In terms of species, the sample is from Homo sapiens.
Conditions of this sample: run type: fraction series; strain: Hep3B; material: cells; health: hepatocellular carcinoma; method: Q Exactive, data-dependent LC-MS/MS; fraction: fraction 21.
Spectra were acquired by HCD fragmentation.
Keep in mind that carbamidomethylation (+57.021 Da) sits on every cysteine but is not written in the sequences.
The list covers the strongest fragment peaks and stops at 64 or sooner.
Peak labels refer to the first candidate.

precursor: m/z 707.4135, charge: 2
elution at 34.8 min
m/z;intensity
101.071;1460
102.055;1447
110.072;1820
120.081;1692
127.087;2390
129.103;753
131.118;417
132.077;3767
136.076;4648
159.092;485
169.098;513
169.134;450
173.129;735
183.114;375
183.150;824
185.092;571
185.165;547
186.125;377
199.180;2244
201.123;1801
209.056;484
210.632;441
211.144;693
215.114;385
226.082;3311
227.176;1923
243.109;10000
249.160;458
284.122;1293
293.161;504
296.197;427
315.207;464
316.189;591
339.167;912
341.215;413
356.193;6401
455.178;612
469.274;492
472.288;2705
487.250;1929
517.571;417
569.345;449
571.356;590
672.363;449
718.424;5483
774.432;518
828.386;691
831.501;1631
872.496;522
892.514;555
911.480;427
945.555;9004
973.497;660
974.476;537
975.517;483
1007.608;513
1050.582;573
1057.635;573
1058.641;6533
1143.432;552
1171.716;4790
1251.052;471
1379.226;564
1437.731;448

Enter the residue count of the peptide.
12 residues long.

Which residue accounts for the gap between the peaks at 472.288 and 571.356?
Observed 99.068, residue mass 99.068, matched to valine (V).

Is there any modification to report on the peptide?
No modifications to list.

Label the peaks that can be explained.
316.189 y3 +PSL
472.288 y4 +R
571.356 y5 +V
718.424 y6 +F
831.501 y7 +I
945.555 y8 +N
1058.641 y9 +L
1171.716 y10 +L
243.109 b2 +NQ
356.193 b3 +L
469.274 b4 +L
201.123 y2-H2O
226.082 b2-NH3
339.167 b3-NH3
215.114 a2
185.092 int(PS)
199.180 int(LL-CO)
227.176 int(LL)
101.071 immonium Q
120.081 immonium F

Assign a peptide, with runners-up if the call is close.
NQLLNIFVRPSL
Confidence: high, 99%
Lower-ranked matches: none close

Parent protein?
Dihydroxyacetone phosphate acyltransferase (GNPAT, O15228), residues 483 to 494.

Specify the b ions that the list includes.
b2, b3 and b4.

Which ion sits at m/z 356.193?
m/z 356.193: b3, the first 3 residues (NQL), charge 1+.

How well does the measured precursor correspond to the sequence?
The error is -1.1 ppm relative to the theoretical m/z of 707.4143.